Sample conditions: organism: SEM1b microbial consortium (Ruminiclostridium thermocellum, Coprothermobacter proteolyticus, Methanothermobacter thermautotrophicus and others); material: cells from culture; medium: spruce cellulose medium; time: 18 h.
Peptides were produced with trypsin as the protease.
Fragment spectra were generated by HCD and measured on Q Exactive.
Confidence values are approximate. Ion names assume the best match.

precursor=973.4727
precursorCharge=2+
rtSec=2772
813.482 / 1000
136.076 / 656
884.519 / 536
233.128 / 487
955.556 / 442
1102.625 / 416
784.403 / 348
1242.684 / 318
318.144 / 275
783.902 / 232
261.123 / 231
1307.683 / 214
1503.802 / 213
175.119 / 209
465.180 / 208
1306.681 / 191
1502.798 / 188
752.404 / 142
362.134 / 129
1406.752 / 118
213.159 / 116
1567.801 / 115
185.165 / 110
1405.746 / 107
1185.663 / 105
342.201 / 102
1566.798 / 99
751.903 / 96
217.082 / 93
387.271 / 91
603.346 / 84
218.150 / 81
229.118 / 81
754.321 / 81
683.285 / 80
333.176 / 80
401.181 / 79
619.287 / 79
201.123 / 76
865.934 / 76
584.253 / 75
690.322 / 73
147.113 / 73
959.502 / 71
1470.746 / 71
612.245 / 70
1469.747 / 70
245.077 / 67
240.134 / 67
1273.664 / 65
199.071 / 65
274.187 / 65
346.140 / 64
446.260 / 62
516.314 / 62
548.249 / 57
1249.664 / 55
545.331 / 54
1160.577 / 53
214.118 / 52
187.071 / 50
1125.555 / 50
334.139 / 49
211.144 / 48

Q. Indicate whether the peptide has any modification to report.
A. Yes - oxidation on M7.

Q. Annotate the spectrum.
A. y1 = 175.119, y2 = 274.187, y3 = 387.271, y4 = 516.314, y5 = 603.346, y7 = 813.482, y8 = 884.519, y9 = 955.556, y10 = 1102.625, y11 = 1249.664, y12 = 1306.681, y13 = 1469.747, y14 = 1566.798, y14 2+ = 783.902, b2 = 217.082, y11-CH4SO = 1185.663, y12-CH4SO = 1242.684, y13-CH4SO = 1405.746, y14-CH4SO = 1502.798, y14-CH4SO 2+ = 751.903, b2-H2O = 199.071, b3-H2O = 362.134, internal IV-CO = 185.165, internal LS = 201.123, internal PL = 211.144, internal IV = 213.159, internal YP-CO = 233.128, internal AAP = 240.134, internal YP = 261.123, internal PYG = 318.144, internal EIV = 342.201, internal PYGM(ox) = 465.180, internal PYGM(ox)F = 612.245, internal PYGM(ox)FA = 683.285, imm. Y = 136.076, y14-CH4SO 2+ isotope = 752.404, y14 2+ isotope = 784.403, y12 isotope = 1307.683, y13-CH4SO isotope = 1406.752, y13 isotope = 1470.746, y14-CH4SO isotope = 1503.802, y14 isotope = 1567.801

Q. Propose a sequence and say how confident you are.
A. DTYPYGM(ox)FAAPLSEIVR, confident, 99%

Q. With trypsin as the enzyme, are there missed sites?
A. Missed sites: 0.

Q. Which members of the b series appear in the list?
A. b2.

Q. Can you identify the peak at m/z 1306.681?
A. The signal at m/z 1306.681 is annotated y12: the last 12 residues (GMFAAPLSEIVR), charge 1+.